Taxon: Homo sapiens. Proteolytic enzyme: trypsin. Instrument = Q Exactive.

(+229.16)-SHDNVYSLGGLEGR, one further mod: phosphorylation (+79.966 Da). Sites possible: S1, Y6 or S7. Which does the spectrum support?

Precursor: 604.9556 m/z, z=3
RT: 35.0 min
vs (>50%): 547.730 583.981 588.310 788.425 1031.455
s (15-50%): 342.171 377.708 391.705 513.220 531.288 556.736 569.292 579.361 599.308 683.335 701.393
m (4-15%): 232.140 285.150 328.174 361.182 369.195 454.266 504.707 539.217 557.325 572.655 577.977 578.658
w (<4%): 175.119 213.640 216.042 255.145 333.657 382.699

Y6, not S7, is consistent with b6²⁺ at 513.220 and y8 at 788.425. Looking at b4²⁺ at 342.171, b5²⁺ at 391.705 and y9 at 1031.455, the match is with Y6, not with S1. The modification is on Y6: (+229.16)-SHDNVY(+79.97)SLGGLEGR.

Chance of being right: 99%
What each peak is: 175.119 -> y1 | 232.140 -> y2 | 361.182 -> y3 | 531.288 -> y5 | 588.310 -> y6 | 701.393 -> y7 | 788.425 -> y8 | 1031.455 -> y9 | 454.266 -> b2 | 569.292 -> b3 | 285.150 -> b3²⁺ | 683.335 -> b4 | 342.171 -> b4²⁺ | 391.705 -> b5²⁺ | 513.220 -> b6²⁺ | 556.736 -> b7²⁺ | 333.657 -> b4-NH3²⁺ | 382.699 -> b5-H2O²⁺ | 504.707 -> b6-NH3²⁺ | 547.730 -> b7-H2O²⁺ | 216.042 -> immonium Y(ph)